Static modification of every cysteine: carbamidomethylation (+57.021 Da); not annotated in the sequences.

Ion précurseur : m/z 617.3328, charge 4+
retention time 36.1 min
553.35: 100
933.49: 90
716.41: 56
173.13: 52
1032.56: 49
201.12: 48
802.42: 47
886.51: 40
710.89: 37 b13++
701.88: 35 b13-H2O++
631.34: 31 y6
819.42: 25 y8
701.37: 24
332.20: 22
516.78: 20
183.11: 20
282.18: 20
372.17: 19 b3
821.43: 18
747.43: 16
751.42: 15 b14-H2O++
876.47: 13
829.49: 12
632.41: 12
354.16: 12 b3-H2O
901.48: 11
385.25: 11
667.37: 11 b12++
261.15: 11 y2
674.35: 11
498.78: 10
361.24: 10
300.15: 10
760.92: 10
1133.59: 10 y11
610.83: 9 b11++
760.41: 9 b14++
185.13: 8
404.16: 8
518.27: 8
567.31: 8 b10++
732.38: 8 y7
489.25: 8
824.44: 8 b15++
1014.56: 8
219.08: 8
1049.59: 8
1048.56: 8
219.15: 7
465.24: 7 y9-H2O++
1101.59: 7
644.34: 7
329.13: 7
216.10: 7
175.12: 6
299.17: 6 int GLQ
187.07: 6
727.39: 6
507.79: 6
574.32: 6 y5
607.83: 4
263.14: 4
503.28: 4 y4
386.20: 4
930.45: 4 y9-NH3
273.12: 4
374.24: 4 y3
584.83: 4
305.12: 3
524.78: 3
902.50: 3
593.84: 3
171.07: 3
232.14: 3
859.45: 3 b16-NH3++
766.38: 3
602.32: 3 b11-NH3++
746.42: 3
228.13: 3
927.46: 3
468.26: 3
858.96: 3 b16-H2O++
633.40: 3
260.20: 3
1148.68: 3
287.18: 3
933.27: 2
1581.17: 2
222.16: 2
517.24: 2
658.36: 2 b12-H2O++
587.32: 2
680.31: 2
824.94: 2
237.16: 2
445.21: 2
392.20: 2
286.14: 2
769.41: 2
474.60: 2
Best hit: FSHPGLQRPLSISVQSTGAELNK, 99%
Modified residues: none
Intensity explained: 23%
Species: Psylliodes chrysocephalus

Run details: This sample is of Psylliodes chrysocephalus origin. Conditions of this sample: material: whole body, adult females (pool of 4). The peptides result from digestion with trypsin. Instrument: Q Exactive (fragmentation by HCD).